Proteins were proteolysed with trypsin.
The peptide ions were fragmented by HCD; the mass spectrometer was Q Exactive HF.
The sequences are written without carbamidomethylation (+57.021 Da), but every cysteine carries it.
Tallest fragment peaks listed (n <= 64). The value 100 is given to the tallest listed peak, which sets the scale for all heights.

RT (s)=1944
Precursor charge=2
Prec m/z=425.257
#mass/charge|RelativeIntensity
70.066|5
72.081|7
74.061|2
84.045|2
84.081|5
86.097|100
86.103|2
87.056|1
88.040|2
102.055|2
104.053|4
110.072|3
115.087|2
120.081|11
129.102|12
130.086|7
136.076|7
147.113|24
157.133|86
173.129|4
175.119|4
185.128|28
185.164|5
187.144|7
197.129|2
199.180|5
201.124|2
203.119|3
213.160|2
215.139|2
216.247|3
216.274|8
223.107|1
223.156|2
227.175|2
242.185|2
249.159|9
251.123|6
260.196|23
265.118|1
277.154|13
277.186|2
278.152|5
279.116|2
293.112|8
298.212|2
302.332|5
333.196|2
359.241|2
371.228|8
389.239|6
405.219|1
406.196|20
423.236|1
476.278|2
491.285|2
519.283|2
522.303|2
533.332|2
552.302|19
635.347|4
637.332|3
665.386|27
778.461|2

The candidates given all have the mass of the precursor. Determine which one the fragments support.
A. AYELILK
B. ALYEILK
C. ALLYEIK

Choose C, ALLYEIK. Looking at matched b and y ions, we get 3 for A, 6 for B and 8 for C.

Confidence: strong, 95%
Fragment ions: imm(E-H2O) at 84.045, imm(K-NH3) at 84.081, imm(L/I) at 86.097, imm(E) at 102.055, y1-H2O at 129.102, y1-NH3 at 130.086, imm(Y) at 136.076, y1 at 147.113, a2 at 157.133, b2 at 185.128, internal LL-CO at 199.180, internal LL at 227.175, y2-H2O at 242.185, internal LY-CO at 249.159, y2 at 260.196, internal YE-CO at 265.118, internal LY at 277.154, internal YE at 293.112, b3 at 298.212, y5^2 at 333.196, y3-H2O at 371.228, y3 at 389.239, internal LYE at 406.196, internal LLYE at 519.283, y4 at 552.302, y5 at 665.386